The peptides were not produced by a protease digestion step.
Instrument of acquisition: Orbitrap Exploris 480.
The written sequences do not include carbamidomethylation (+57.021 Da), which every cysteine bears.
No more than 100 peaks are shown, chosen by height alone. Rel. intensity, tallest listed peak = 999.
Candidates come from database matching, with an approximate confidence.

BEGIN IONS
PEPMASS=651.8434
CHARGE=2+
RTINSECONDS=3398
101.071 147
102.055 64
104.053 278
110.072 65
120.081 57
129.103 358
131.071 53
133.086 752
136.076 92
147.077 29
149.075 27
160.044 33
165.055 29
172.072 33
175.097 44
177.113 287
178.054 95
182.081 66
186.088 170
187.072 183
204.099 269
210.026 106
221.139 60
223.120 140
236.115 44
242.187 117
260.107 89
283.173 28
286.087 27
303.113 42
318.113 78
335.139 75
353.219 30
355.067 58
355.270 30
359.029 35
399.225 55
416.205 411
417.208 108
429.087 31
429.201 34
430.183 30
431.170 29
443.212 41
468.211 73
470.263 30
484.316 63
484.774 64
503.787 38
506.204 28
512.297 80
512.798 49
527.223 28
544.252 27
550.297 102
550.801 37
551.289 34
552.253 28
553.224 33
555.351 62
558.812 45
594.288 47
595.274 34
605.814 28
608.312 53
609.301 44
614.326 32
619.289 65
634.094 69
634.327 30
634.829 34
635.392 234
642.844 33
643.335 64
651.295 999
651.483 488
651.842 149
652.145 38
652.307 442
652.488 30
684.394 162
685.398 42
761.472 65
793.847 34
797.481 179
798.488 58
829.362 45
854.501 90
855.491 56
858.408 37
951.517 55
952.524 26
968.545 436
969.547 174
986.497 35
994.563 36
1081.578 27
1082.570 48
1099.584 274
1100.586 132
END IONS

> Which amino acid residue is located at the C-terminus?
Glycine, i.e. G.

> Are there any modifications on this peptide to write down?
No modification to report.

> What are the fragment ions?
- 204.099: y2 +QG
- 335.139: y3 +M
- 506.204: y5 +GN
- 619.289: y6 +L
- 242.187: b2 +LK
- 355.270: b3 +L
- 484.316: b4 +E
- 555.351: b5 +A
- 684.394: b6 +E
- 797.481: b7 +L
- 854.501: b8 +G
- 968.545: b9 +N
- 484.774: b9²⁺
- 1099.584: b10 +M
- 550.297: b10²⁺
- 614.326: b11²⁺ +Q
- 186.088: y2-H2O
- 187.072: y2-NH3
- 318.113: y3-NH3
- 431.170: y4-H2O
- 951.517: b9-NH3
- 1081.578: b10-H2O
- 605.814: b11-NH3²⁺
- 643.335: parent-NH3²⁺
- 651.842: parent²⁺
- 303.113: GNM internal
- 443.212: LEAE internal
- 101.071: Q immonium
- 102.055: E immonium
- 104.053: M immonium
- 550.801: b10²⁺ isotope
- 685.398: b6 isotope
- 798.488: b7 isotope
- 952.524: b9-NH3 isotope
- 969.547: b9 isotope
- 1100.586: b10 isotope

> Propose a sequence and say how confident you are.
LKLEAELGNMQG
Assignment confidence: 0.99

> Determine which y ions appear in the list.
y2, y3, y5 and y6.